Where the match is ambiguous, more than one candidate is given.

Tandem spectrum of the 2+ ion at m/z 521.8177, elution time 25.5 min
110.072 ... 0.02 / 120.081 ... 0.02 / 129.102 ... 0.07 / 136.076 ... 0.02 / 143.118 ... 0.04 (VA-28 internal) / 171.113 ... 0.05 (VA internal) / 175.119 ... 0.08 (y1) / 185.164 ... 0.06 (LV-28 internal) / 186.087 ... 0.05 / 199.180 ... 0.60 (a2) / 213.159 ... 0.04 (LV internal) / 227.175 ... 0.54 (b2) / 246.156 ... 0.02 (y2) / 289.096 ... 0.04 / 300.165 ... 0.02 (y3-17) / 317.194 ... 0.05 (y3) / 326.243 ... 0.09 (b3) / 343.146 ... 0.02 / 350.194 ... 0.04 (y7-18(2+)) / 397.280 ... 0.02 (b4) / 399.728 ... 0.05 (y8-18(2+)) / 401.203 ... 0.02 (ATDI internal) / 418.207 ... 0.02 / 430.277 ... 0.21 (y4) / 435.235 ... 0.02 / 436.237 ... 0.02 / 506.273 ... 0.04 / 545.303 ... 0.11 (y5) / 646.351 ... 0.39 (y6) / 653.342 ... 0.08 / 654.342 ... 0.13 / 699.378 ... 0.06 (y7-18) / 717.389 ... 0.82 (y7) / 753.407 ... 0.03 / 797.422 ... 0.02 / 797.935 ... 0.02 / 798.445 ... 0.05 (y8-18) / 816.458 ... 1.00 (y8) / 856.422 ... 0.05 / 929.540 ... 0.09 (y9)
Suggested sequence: LLVATDIAAR
Confidence: 0.98
PTMs: none
Chemical formula: C46H83N13O14
Calculated mass: 1041.6182 Da
Mass error: +2.5 ppm
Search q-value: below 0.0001
From protein: RNA helicase (Amuc_0452, B2UNH8)
Residues: 297-306
Taxon: Akkermansia muciniphila
Stretches of unproven order: none
Apparently also in the isolation window: ANCVFAPYR (2+), giving 186.087 [b2], 289.096 [b3], 435.235 [y3], 506.273 [y4], 653.342 [y5]

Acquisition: The sample was taken from Akkermansia muciniphila ATCC BAA-835. Conditions of this sample: strain: MucT (ATCC BAA-835); material: cells; medium: basal medium; treatment: vehicle control; time: 21 h. Proteins were digested with trypsin. Fragmentation by HCD; spectra measured on Orbitrap Exploris 480.